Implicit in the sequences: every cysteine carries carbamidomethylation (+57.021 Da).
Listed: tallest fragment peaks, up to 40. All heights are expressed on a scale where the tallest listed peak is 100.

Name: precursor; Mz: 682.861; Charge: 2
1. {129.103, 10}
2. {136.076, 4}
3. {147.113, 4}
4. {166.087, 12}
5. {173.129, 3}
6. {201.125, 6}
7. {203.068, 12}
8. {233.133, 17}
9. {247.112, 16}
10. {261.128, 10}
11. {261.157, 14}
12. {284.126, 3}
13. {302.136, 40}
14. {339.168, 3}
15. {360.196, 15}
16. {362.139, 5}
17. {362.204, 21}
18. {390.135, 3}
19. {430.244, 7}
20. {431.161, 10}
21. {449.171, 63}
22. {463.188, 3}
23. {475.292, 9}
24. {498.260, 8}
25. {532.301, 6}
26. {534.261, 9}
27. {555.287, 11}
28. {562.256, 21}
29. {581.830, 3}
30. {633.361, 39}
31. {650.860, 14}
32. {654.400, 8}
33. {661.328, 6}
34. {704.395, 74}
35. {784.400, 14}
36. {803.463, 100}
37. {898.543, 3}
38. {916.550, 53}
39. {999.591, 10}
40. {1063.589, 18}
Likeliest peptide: SDVM(ox)IVAGTLTNK
Confidence: firm
Intensity explained: 89%
Bonds covered: 10 of 12
From protein: NADH dehydrogenase [ubiquinone] iron-sulfur protein 7, mitochondrial (NDUFS7, O75251)
Residues: 117-129
Species: Homo sapiens
Order not fixed by the main ion series: S1-D2, G8-T9
Fragment ions: 147.11 = y1 +K; 261.16 = y2 +N; 362.20 = y3 +T; 475.29 = y4 +L; 633.36 = y6 +GT; 704.40 = y7 +A; 803.46 = y8 +V; 916.55 = y9 +I; 1063.59 = y10 +M(ox); 532.30 = y10++; 581.83 = y11++ +V; 203.07 = b2 +SD; 302.14 = b3 +V; 449.17 = b4 +M(ox); 562.26 = b5 +I; 661.33 = b6 +V; 129.10 = y1-H2O; 898.54 = y9-H2O; 999.59 = y10-CH4SO; 284.13 = b3-H2O; 431.16 = b4-H2O; 498.26 = b5-CH4SO; 534.26 = a5; 650.86 = parent-CH4SO++; 233.13 = int. M(ox)I-CO; 247.11 = int. VM(ox); 261.13 = int. M(ox)I; 360.20 = int. VM(ox)I; 362.14 = int. DVM(ox)

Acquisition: The sample was taken from Homo sapiens. MS/MS fragmentation: HCD.